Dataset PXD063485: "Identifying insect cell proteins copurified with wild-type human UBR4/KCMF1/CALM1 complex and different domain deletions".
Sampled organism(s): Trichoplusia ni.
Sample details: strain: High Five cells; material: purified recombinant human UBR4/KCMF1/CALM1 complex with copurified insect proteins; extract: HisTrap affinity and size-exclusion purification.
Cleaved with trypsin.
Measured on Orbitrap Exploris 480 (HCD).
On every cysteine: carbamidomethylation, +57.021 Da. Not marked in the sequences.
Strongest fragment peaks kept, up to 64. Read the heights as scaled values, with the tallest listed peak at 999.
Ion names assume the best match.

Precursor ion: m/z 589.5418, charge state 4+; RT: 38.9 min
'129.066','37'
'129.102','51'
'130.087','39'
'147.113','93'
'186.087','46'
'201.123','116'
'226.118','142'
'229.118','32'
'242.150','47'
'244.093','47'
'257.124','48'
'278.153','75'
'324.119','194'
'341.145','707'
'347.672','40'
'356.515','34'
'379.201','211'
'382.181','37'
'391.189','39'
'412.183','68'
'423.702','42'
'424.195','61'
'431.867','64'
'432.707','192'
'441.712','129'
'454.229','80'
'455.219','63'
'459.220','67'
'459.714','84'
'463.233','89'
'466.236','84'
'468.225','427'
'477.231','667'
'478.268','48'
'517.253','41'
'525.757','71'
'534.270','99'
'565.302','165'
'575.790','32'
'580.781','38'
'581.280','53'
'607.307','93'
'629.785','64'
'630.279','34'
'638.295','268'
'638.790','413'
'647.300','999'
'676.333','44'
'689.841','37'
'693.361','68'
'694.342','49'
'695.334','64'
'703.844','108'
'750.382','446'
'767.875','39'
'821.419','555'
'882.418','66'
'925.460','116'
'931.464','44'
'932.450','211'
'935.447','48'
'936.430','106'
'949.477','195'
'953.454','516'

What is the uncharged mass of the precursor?
A neutral mass of 2354.138 Da follows from (m/z − 1.00728) × 4.

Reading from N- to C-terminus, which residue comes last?
Lysine, i.e. K.

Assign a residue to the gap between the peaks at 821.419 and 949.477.
Subtraction gives 128.058, which matches the residue mass of glutamine (Q) (128.059).

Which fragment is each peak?
y1	147.11
y2	278.15
y3	379.20
y4	478.27
y5	565.30
y6	693.36
y7	750.38
y8	821.42
y9	949.48
b2	257.12
b5	607.31
b6	694.34
b6(2+)	347.67
b7(2+)	391.19
b8	882.42
b8(2+)	441.71
b9	953.45
b9(2+)	477.23
b10(2+)	525.76
b12(2+)	647.30
b12(3+)	431.87
b13(2+)	703.84
b14(2+)	767.88
y1-18	129.10
y1-17	130.09
y9-18	931.46
y9-17	932.45
y9-18(2+)	466.24
b6-18	676.33
b7-18(2+)	382.18
b8-18(2+)	432.71
b9-18	935.45
b9-17	936.43
b9-18(2+)	468.23
b11-18(2+)	580.78
b12-18(2+)	638.30
b12-17(2+)	638.79
b13-17(2+)	695.33
a9	925.46
int AG	129.07
int GQ	186.09
int VT	201.12
int PQ	226.12
int DL	229.12
int LQ	242.15
int QD	244.09
int PQD	341.15
int APQD	412.18
int PQDL	454.23
b11-18(2+)+i	581.28

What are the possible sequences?
QQRGHSSTAPQDLQAGQSVTMK [secure]

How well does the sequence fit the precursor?
Since the calculated m/z is 589.5422, the error works out to -0.7 ppm.

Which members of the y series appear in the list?
y1, y2, y3, y4, y5, y6, y7, y8 and y9.